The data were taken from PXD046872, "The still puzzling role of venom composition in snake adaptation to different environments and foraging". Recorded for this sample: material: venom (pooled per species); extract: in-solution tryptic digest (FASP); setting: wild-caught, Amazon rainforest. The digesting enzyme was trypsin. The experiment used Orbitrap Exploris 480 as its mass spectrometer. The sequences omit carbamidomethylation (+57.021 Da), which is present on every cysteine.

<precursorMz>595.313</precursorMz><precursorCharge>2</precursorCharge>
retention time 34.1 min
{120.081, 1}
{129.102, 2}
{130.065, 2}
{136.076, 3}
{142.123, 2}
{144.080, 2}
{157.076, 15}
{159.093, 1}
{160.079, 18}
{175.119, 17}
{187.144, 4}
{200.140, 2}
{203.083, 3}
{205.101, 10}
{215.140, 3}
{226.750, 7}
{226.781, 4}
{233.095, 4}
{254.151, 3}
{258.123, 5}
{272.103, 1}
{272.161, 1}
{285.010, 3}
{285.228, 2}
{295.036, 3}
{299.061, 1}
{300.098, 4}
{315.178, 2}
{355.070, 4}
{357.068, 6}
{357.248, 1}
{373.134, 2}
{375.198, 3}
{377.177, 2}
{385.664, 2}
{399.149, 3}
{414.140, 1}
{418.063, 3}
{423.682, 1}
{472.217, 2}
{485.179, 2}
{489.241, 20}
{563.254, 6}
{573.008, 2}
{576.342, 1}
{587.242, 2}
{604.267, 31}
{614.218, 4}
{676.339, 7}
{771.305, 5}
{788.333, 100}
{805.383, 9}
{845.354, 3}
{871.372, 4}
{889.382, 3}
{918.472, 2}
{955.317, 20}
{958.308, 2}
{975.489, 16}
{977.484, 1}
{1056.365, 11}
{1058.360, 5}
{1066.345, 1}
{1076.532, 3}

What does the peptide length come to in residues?
The peptide is 10 residues long.

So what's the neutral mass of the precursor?
1188.611 Da, which is the difference m/z − 1.00728 multiplied by 2.

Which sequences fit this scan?
LTGLEIWSDR
P(correct): 0.99
Lower-ranked matches: nothing close

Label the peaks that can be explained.
159.093: immonium W
175.119: y1
187.144: a2
215.140: b2
254.151: b3-H2O
272.161: b3
377.177: y3
563.254: y4
676.339: y5
805.383: y6
918.472: y7
975.489: y8
1076.532: y9

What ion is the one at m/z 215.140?
The ion at m/z 215.140 is b2, corresponding to the first 2 residues (LT), charge 1+.

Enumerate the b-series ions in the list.
b2 and b3.